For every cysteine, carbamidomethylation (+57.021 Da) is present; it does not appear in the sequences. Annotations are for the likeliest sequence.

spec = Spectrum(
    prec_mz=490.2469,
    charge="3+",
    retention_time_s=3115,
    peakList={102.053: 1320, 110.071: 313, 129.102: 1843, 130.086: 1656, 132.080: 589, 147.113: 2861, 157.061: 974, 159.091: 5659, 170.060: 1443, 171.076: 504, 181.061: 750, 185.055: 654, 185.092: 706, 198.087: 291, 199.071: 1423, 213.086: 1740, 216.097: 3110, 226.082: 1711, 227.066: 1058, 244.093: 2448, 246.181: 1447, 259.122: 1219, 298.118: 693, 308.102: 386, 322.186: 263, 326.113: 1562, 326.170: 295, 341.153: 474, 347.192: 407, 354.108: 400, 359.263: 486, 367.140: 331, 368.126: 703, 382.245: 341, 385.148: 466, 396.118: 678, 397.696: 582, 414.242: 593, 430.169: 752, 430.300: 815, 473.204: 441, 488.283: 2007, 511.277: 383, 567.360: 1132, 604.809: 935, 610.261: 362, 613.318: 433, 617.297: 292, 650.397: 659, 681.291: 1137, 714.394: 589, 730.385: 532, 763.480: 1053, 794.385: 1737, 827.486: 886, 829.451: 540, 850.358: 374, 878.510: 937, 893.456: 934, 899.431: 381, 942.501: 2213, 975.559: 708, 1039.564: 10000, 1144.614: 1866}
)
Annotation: 102.053 [imm(E)], 110.071 [imm(H)], 129.102 [y1-H2O], 130.086 [y1-NH3], 147.113 [y1], 159.091 [imm(W)], 185.092 [int. PD-CO], 213.086 [int. PD], 216.097 [a2], 226.082 [b2-H2O], 227.066 [b2-NH3], 244.093 [b2], 246.181 [y2], 322.186 [int. HAL], 326.170 [int. PDL], 347.192 [y9(3+)], 359.263 [y3], 382.245 [y7-CH4SO(2+)], 414.242 [y7(2+)], 430.169 [b3], 430.300 [y4], 473.204 [int. PDLM[+15.9949]], 511.277 [y9-H2O(2+)], 567.360 [y5], 604.809 [y10-NH3(2+)], 610.261 [int. PDLM[+15.9949]H], 613.318 [y10(2+)], 650.397 [y6-CH4SO], 714.394 [y6], 763.480 [y7-CH4SO], 827.486 [y7], 878.510 [y8-CH4SO], 942.501 [y8], 975.559 [y9-CH4SO], 1039.564 [y9]
Interpretation: NEWPDLM[+15.9949]HALVK
Estimated probability: 99%
Modified residues: oxidation on M7 | Monoisotopic mass: 1467.7180 Da | Mass error: +0.6 ppm | Cleavages seen: 10 of 11 | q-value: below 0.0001 | Protein: Importin-95 (SMACR_05454, A0A8S8ZI08) | Species: Sordaria macrospora | Precursor neutral mass: 1467.719 Da | Residues the ladder does not order: N1-E2

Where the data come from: The sample under study is from Sordaria macrospora. Digestion was done with trypsin.